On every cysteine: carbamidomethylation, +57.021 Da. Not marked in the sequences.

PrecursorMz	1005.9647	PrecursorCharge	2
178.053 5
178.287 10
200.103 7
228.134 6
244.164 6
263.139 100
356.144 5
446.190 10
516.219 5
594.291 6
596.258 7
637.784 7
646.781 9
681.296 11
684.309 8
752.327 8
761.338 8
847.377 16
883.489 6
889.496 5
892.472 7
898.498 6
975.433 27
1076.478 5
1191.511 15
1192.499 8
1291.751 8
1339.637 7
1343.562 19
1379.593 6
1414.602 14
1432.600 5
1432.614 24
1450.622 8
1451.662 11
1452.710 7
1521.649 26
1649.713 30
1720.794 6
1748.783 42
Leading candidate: TGYHGPAYQTDTSAAQVPF
Est. probability: 99%
PTMs: none | Monoisotopic mass: 2009.9119 Da | Precursor mass error: +1.5 ppm | Protein match: Scm-like with four MBT domains protein 2 (Sfmbt2, Q5DTW2) | Position in protein: 780-798 | Peptide ends: one end was not made by the enzyme | Residues whose order the peaks leave open: T1-G5, P6-A7, P18-F19
Annotation: internal AQ at 200.103, internal QV at 228.134, y2 at 263.139, internal QTDT at 446.190, b5 at 516.219, b11^2+ at 596.258, b12^2+ at 646.781, b13-H2O^2+ at 681.296, b7 at 684.309, b15-H2O^2+ at 752.327, b15^2+ at 761.338, b8 at 847.377, b9 at 975.433, b10 at 1076.478, b11 at 1191.511, b13 at 1379.593, b14-H2O at 1432.614, b14 at 1450.622, b15 at 1521.649, b16 at 1649.713, a17 at 1720.794, b17 at 1748.783

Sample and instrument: In terms of species, the sample is from Mus musculus. The sample was digested using trypsin. The instrument in this experiment was Orbitrap Fusion Lumos. Where isotope peaks gave a fragment's charge, it was converted to its singly charged m/z.